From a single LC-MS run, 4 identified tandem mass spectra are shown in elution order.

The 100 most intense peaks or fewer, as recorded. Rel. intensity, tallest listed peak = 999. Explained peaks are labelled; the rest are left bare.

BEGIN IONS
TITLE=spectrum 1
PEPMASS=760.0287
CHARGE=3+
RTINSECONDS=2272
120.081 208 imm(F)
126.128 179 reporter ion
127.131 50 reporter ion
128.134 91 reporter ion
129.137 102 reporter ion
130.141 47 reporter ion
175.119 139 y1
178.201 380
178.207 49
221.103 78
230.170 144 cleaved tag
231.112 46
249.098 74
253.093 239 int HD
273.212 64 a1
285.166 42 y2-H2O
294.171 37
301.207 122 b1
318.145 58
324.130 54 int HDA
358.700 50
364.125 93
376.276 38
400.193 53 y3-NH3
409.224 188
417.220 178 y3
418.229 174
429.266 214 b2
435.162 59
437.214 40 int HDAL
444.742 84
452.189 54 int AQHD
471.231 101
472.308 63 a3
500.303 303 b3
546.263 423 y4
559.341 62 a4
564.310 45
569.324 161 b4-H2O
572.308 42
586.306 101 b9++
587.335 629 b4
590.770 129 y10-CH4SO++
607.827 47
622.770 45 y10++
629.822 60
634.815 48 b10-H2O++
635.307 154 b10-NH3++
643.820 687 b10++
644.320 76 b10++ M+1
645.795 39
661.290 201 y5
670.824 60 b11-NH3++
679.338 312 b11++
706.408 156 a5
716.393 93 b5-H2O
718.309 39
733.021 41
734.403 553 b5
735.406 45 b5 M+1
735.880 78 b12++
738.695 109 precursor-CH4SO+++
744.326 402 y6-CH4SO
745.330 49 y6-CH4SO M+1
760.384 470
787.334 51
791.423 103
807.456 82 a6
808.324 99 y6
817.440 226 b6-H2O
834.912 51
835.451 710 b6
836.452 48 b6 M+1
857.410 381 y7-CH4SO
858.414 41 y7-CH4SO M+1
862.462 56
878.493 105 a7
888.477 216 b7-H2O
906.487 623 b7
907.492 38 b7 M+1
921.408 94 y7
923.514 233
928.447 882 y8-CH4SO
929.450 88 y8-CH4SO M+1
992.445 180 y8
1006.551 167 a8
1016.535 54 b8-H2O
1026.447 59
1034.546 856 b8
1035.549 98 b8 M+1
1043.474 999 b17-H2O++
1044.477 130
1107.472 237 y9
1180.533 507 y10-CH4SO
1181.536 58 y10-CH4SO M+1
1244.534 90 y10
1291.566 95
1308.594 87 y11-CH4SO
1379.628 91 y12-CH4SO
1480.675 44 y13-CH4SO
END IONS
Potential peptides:
1) (tmt)-AQASFTAQHDALM(ox)DENQR [99%]
Modified residues: a TMT 6/10/11-plex tag on the N-terminus and oxidation on M13
Chemical formula: C91[13C]4H149N28[15N]O34S
Monoisotopic mass: 2277.0647 Da
Bond coverage: 16 of 17
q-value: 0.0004

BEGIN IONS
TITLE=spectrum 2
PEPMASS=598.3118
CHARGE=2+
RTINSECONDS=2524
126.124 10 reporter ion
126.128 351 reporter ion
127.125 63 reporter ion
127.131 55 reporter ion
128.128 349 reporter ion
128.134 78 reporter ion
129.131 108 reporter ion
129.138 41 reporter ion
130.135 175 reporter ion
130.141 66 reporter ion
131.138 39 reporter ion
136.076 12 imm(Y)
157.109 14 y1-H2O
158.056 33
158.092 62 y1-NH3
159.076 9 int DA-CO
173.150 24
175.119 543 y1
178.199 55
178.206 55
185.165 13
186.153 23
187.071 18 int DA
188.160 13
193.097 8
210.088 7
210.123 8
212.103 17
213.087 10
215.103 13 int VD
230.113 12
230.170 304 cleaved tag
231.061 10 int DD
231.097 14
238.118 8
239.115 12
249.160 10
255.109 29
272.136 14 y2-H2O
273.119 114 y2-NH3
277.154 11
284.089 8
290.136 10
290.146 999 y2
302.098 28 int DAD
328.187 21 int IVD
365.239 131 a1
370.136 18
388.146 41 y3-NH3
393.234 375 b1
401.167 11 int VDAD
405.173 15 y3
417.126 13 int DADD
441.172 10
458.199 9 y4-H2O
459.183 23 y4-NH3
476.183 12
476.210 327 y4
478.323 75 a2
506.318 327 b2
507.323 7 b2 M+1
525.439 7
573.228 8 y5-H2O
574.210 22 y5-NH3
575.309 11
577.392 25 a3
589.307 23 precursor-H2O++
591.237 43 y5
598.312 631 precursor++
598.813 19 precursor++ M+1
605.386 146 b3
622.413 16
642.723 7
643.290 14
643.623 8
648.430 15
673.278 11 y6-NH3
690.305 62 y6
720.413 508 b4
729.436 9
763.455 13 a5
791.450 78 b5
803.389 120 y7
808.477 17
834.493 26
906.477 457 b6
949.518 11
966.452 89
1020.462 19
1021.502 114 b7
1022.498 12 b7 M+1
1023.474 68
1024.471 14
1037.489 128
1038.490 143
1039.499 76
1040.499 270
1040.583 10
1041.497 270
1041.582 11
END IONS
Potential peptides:
1) (tmt)-YIVDADDR [99%]
Modified residues: a TMT 6/10/11-plex tag on the N-terminus
Chemical formula: C49[13C]4H83N12[15N]O18
Monoisotopic mass: 1194.6084 Da
Bond coverage: 7 of 7
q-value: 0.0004

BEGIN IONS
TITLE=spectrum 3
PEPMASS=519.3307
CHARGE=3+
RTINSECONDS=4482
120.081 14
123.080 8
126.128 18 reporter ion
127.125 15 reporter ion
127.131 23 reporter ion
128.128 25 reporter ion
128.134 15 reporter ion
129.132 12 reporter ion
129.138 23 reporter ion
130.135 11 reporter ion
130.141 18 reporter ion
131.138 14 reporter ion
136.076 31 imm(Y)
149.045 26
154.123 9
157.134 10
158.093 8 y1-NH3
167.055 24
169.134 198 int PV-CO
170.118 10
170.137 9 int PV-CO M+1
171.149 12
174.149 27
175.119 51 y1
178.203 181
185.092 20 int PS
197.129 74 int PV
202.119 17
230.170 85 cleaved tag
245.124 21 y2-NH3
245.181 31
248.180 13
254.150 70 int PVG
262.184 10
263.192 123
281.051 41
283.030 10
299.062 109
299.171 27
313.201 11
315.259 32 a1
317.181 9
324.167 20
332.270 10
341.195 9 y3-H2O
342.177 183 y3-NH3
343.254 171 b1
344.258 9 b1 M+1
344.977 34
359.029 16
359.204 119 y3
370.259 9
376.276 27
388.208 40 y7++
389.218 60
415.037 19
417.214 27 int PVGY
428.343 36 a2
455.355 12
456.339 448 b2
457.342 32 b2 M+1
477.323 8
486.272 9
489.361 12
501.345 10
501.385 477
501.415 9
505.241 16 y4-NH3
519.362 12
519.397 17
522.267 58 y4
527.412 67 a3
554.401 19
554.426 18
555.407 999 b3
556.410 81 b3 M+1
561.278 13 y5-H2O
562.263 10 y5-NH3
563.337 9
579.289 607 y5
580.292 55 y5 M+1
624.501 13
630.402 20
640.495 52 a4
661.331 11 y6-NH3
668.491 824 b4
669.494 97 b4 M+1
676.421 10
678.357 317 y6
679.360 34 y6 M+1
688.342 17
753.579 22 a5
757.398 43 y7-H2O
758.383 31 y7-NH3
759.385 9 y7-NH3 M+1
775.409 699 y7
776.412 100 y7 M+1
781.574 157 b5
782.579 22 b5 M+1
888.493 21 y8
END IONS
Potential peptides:
1) (tmt)-LLVLLPVGYPSR [99%]
Modified residues: a TMT 6/10/11-plex tag on the N-terminus
Chemical formula: C72[13C]4H127N16[15N]O17
Monoisotopic mass: 1554.9700 Da
Bond coverage: 10 of 11
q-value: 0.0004

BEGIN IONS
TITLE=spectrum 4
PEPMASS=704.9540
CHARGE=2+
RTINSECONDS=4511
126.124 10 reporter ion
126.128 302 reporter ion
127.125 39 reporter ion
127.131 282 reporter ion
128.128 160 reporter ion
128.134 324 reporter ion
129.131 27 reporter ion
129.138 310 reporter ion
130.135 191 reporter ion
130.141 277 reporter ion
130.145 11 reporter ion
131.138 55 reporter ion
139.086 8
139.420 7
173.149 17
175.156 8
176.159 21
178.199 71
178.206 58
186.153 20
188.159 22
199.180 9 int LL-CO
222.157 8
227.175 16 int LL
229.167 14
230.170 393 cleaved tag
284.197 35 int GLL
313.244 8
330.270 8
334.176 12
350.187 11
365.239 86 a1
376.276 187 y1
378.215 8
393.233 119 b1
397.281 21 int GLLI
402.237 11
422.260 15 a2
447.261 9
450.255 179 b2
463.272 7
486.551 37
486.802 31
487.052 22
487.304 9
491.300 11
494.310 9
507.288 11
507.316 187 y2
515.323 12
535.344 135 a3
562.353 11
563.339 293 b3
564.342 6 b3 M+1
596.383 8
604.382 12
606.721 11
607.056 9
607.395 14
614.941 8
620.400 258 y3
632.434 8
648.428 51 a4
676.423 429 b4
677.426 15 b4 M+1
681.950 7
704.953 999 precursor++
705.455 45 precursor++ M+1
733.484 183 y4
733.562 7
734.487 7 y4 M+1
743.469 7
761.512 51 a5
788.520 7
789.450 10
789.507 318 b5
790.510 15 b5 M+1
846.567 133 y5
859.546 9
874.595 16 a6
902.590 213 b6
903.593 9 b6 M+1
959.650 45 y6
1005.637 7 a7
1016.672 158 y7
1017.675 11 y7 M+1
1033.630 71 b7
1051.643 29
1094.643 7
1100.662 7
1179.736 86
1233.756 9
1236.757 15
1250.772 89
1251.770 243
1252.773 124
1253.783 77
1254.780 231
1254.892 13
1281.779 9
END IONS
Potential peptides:
1) (tmt)-YGLLILMK(tmt) [99%]
Modified residues: a TMT 6/10/11-plex tag on the N-terminus and a TMT 6/10/11-plex tag on K8
Chemical formula: C62[13C]8H119N11[15N]2O14S
Monoisotopic mass: 1407.8929 Da
Bond coverage: 7 of 7
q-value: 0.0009

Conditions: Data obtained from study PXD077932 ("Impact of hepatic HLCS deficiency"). The sample was prepared from Mus musculus. Experimental condition: run type: fraction series; material: liver; genotype: Hlcs floxed; time: 24 h fasted; tmt mix: eGFP-injected control and iCre-injected Hlcs liver knockout; fraction: 23. The digesting enzyme was trypsin. Acquisition: HCD on Orbitrap Fusion Lumos.